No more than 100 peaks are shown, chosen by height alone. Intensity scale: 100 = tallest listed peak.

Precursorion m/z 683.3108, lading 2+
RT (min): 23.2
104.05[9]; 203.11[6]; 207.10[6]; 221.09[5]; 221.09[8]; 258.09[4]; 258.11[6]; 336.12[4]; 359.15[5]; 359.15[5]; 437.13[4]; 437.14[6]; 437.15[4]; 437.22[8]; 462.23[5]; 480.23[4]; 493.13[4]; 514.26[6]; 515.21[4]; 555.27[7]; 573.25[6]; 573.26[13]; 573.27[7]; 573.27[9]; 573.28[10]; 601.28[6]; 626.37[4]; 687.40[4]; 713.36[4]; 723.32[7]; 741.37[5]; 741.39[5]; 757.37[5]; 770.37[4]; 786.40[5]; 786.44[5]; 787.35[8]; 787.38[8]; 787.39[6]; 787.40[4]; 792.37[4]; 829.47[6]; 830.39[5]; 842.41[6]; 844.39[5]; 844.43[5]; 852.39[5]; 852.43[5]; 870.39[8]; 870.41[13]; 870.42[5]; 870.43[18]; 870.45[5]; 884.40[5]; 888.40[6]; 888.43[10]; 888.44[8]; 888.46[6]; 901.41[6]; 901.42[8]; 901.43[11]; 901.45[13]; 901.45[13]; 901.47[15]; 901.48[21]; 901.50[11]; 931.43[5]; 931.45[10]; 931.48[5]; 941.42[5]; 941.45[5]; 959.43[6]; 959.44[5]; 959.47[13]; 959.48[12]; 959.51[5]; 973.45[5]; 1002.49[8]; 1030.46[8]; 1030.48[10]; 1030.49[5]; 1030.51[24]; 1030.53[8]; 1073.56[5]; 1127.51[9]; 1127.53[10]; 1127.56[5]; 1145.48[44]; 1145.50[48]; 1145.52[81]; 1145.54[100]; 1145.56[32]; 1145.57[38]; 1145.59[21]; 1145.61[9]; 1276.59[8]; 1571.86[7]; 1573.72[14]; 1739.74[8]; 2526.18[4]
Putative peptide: EDLRSWTAADMA
Certainty: 99%
PTMs: none
Precursor error: +2.9 ppm
Intensity explained: 20%
Cleavages seen: 8 of 11
Interpreted peaks:
* 104.05 = imm. M
* 221.09 = y2
* 336.12 = y3
* 480.23 = b8++
* 514.26 = b4
* 573.27 = b10++
* 601.28 = b5
* 770.37 = b6-NH3
* 787.38 = b6
* 870.41 = b7-H2O
* 888.43 = b7
* 941.45 = b8-H2O
* 959.47 = b8
* 1002.49 = a9
* 1030.49 = b9
* 1127.51 = b10-H2O
* 1145.52 = b10
* 1276.59 = b11

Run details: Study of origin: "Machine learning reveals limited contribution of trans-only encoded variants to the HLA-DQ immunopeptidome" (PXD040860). The biological material was derived from Homo sapiens. Protease treatment was omitted before the peptides were measured. Which instrument? TripleTOF 5600.